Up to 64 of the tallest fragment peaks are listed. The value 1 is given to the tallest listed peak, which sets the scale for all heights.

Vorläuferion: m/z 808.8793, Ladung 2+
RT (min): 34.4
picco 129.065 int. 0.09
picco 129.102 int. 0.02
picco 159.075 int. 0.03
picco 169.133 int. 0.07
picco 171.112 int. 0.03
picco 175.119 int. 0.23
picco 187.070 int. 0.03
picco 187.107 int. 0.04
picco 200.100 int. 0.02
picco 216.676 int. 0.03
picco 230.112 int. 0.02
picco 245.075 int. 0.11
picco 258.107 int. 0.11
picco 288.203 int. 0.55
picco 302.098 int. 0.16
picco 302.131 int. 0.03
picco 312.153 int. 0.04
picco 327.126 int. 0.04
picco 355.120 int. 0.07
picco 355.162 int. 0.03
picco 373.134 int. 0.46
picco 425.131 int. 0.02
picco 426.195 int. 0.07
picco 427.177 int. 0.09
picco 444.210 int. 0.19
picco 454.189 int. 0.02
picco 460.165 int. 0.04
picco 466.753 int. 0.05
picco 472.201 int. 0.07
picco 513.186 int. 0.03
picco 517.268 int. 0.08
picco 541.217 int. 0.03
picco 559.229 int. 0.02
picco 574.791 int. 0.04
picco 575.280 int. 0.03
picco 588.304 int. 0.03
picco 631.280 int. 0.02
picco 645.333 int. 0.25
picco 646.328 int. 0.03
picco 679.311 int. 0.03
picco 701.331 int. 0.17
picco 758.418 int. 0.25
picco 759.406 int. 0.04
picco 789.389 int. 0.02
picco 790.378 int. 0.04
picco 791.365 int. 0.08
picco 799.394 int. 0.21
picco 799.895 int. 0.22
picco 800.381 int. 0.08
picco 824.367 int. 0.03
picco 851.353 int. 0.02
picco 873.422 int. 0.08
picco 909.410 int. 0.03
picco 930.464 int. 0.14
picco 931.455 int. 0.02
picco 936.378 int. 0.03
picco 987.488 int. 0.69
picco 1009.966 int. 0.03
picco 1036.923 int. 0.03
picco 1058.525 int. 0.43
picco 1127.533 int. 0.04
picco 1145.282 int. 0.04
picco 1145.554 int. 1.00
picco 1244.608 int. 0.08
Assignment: AGEDVSAGGDLGAGGDLR [very strong, 99%]
Molecular formula: C64H105N21O28 | Calculated monoisotopic mass: 1615.7438 Da | Share of listed intensity explained: 75% | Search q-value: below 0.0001 | Protein match: Pseudouridine synthase (rluD, Q0RNM8) | Protein's organism: Frankia alni | Residues whose order the peaks leave open: A1-G2, G9-D10, G14-D16
Fragment assignments: 175.119 = y1 | 288.203 = y2 | 517.268 = y5 | 588.304 = y6 | 645.333 = y7 | 758.418 = y8 | 930.464 = y10 | 987.488 = y11 | 1058.525 = y12 | 1145.554 = y13 | 1244.608 = y14 | 129.065 = b2 | 258.107 = b3 | 373.134 = b4 | 472.201 = b5 | 559.229 = b6 | 1127.533 = y13-H2O | 355.120 = b4-H2O | 454.189 = b5-H2O | 541.217 = b6-H2O | 230.112 = a3 | 444.210 = a5 | 800.381 = p-NH3(2+) | 159.075 = int(SA) | 171.112 = int(LG) | 187.070 = int(GE) | 187.107 = int(VS) | 245.075 = int(ED) | 302.098 = int(GED) | 302.131 = int(DVS)

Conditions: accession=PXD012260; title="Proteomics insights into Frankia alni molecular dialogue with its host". The sample was taken from Frankia alni ACN14a. Proteomic profiling of the nitrogen-fixing actinobacterium Frankia alni ACN14a to define proteins involved in its molecular dialogue with its actinorhizal plant host. Sample conditions: strain: ACN14a. Proteolysis: trypsin. Data acquired on Q Exactive.